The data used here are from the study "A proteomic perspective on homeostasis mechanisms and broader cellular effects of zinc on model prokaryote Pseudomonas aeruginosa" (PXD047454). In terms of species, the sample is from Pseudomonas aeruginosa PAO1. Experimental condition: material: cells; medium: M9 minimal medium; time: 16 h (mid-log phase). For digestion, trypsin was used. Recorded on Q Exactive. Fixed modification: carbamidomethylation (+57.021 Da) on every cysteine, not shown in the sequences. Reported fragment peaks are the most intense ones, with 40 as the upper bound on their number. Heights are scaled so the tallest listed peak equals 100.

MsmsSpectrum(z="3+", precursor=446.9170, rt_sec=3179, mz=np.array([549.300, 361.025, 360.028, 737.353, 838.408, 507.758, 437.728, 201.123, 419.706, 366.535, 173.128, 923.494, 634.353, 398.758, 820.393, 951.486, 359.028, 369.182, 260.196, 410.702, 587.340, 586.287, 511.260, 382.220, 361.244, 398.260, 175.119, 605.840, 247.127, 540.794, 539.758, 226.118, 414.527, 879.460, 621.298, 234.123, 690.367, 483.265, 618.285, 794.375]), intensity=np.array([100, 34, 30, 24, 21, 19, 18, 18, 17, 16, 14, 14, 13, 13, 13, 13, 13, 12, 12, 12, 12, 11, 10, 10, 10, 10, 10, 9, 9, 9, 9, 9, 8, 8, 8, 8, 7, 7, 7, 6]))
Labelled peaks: 549.300 -> y9++, 737.353 -> PQREPE internal, 366.535 -> y9+++, 634.353 -> y11++, 260.196 -> y2, 587.340 -> y5, 511.260 -> PQRE internal, 382.220 -> PQR internal, 361.244 -> y3, 605.840 -> y10++
Best candidate: AGLPQREPETLK
Posterior probability: 0.99
Next best: nothing close
PTMs: none
Theoretical neutral mass: 1337.7303 Da
Precursor mass error: -0.9 ppm
Backbone bonds with an ion: 6 of 11
Protein match: Isoleucine--tRNA ligase (ileS, Q9HVM4)
Neutral mass: 1337.729 Da
Order taken from the database: P4-E7, P8-E9, L11-K12